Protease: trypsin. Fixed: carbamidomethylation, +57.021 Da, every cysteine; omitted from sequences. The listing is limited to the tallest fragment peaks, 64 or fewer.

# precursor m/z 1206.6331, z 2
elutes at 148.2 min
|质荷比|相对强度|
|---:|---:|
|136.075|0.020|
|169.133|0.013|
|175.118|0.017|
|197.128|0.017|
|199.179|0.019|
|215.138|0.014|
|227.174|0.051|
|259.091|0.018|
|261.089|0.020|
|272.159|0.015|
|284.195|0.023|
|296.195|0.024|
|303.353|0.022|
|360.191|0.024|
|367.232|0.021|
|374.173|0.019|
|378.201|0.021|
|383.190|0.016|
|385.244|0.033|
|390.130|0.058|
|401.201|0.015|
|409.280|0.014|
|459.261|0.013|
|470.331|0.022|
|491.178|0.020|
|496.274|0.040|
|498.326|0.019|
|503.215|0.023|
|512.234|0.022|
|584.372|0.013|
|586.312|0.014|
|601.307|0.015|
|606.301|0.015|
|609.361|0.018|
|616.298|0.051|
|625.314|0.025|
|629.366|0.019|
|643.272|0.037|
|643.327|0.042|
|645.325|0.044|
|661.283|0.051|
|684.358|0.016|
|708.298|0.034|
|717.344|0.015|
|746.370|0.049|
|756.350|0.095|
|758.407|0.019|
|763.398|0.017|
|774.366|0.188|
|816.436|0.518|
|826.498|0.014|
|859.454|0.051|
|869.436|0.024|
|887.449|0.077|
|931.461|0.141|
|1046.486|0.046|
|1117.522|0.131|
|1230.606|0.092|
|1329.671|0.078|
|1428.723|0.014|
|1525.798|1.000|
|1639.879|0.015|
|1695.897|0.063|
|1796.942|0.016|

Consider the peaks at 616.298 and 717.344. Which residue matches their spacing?
Measured gap 101.046 versus residue mass 101.048: a match to threonine (T).

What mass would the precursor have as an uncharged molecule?
Multiplying (m/z − 1.00728) by 2 gives a neutral mass of 2411.252 Da.

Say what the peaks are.
1525.798 is y14, 816.436 is y7, 774.366 is b7, 931.461 is y8, 1117.522 is y10, 756.350 is b7-18, 1230.606 is y11, 1329.671 is y12, 887.449 is b8, 1695.897 is y16, 390.130 is int(MEE), 227.174 is b2, 616.298 is b5, 859.454 is a8, 746.370 is a7, 1046.486 is y9, 869.436 is b8-18, 296.195 is int(PVV), 503.215 is int(LMEE), 284.195 is int(VIA), 367.232 is int(GIPV), 491.178 is int(MEET), 261.089 is int(ME), 199.179 is a2, 374.173 is int(LME), 259.091 is int(EE), 175.118 is y1, 197.128 is int(PV), 763.398 is y14^2, 1796.942 is y17, 606.301 is y5, 401.201 is int(ETGI), 717.344 is b6, 272.159 is int(TGI), 215.138 is int(LT), 409.280 is int(IPVV), 169.133 is int(PV-28)

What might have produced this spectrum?
LLMEETGIPVVIADDPLTCVAR
Probability: 0.99